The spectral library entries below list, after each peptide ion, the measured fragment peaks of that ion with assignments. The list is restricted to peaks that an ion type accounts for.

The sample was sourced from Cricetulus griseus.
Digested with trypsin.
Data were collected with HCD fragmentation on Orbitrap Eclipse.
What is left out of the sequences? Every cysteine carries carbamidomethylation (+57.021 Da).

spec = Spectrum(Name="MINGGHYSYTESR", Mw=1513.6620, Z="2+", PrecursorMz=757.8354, peaks={158.09: (4, "y1-NH3"), 172.07: (4, "internal NG"), 175.12: (11, "y1"), 217.14: (84, "a2"), 228.13: (4, "internal IN"), 229.09: (3, "internal NGG"), 245.13: (21, "b2"), 252.11: (4, "internal GGH"), 262.15: (47, "y2"), 301.13: (3, "internal HY"), 359.17: (5, "b3"), 366.15: (4, "internal NGGH"), 391.19: (5, "y3"), 416.20: (2, "b4"), 492.24: (13, "y4"), 521.73: (31, "y8²⁺"), 550.24: (10, "y9²⁺"), 578.75: (25, "y10²⁺"), 582.28: (17, "a6"), 593.25: (4, "b6-NH3"), 610.27: (20, "b6"), 618.26: (6, "b11-H2O²⁺"), 618.75: (14, "b11-NH3²⁺"), 626.77: (4, "y11-H2O²⁺"), 627.26: (31, "b11²⁺"), 635.77: (100, "y11²⁺"), 655.30: (17, "y5"), 683.80: (4, "y12-NH3²⁺"), 692.32: (25, "y12²⁺"), 742.33: (61, "y6"), 745.34: (7, "a7"), 748.83: (19, "precursor-H2O²⁺"), 749.33: (32, "precursor-NH3²⁺"), 773.33: (9, "b7"), 860.37: (5, "b8"), 887.39: (3, "y7-H2O"), 905.40: (73, "y7"), 1005.42: (3, "b9-H2O"), 1006.41: (2, "b9-NH3"), 1024.45: (2, "y8-H2O"), 1042.45: (28, "y8"), 1099.48: (20, "y9"), 1156.50: (37, "y10"), 1235.50: (5, "b11-H2O"), 1252.52: (3, "y11-H2O"), 1253.52: (14, "b11"), 1270.54: (69, "y11"), 1383.62: (4, "y12")})
Confidence: 99%

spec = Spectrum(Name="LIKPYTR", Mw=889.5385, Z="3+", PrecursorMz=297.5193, peaks={136.08: (6, "Y immonium"), 175.12: (8, "y1"), 199.18: (7, "a2"), 218.15: (6, "b4-NH3²⁺"), 268.64: (16, "y4²⁺"), 276.16: (5, "y2"), 324.18: (7, "y5-NH3²⁺"), 332.69: (12, "y5²⁺"), 389.24: (6, "y6²⁺"), 439.23: (6, "y3"), 519.26: (3, "y4-NH3"), 536.28: (100, "y4"), 664.38: (3, "y5")})
Confidence: 99%